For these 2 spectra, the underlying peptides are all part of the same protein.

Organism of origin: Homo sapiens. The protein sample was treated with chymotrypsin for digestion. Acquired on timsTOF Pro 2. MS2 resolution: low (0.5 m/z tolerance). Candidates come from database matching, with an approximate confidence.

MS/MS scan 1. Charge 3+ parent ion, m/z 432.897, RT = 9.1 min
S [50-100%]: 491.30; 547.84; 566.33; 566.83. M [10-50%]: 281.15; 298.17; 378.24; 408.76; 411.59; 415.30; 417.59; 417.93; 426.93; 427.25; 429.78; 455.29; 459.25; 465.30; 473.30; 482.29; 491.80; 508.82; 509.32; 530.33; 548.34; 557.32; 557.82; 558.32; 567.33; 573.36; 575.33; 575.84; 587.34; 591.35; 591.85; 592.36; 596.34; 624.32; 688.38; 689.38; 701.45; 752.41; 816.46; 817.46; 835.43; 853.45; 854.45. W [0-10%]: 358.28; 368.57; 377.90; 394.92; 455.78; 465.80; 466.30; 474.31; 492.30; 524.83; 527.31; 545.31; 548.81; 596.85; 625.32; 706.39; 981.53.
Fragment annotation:
- 281.15: y(2) +DF
- 567.33: y(5) +KSA
- 624.32: y(6) +G
- 752.41: y(7) +K
- 853.45: y(8) +T
- 981.53: y(9) +K
- 491.30: y(9)++
- 547.84: y(10)++ +I
- 591.35: y(11)++ +S
- 394.92: y(11)+++
- 545.31: b(5)
- 429.78: b(8)++ +KGK
- 473.30: b(9)++ +S
- 508.82: b(10)++ +A
- 566.33: b(11)++ +D
- 298.17: b(3)-H2O
- 527.31: b(5)-H2O
- 625.32: y(6) isotope
- 854.45: y(8) isotope
Call: DSIKTKGKSADF
How sure: almost certain, 99%

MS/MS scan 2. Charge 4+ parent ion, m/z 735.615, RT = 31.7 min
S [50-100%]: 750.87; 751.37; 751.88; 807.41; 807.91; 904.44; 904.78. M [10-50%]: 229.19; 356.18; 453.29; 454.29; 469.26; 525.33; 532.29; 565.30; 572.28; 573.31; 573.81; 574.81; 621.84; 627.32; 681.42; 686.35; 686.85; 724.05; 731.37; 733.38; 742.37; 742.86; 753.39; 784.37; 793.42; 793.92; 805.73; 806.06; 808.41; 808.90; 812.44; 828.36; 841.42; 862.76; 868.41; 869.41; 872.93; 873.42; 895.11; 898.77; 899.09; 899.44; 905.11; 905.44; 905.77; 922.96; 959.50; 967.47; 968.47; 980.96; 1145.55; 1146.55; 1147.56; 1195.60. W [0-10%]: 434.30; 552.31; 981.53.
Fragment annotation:
- 229.19: y(2) +PL
- 525.33: y(5) +PAQ
- 681.42: y(6) +R
- 434.30: y(7)++ +W
- 981.53: y(8) +N
- 1195.60: y(10) +VD
- 959.50: b(8)
- 1145.55: b(10) +GE
- 573.31: b(10)++
- 621.84: b(11)++ +P
- 686.35: b(12)++ +E
- 750.87: b(13)++ +E
- 807.41: b(14)++ +L
- 872.93: b(15)++ +M
- 806.06: b(20)+++
- 904.78: b(23)+++ +PAQ
- 812.44: b(7)-H2O
- 731.37: parent-H2O++++
- 1146.55: b(10) isotope
Call: RKLNFNGEGEPEELMVDNWRPAQPL
How sure: almost certain, 99%

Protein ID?
Carbonic anhydrase 2 (CA2, P00918).

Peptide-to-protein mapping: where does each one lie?
DSIKTKGKSADF (164-175), RKLNFNGEGEPEELMVDNWRPAQPL (226-250).

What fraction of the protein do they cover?
That is 37 of 260 residues, so 14%.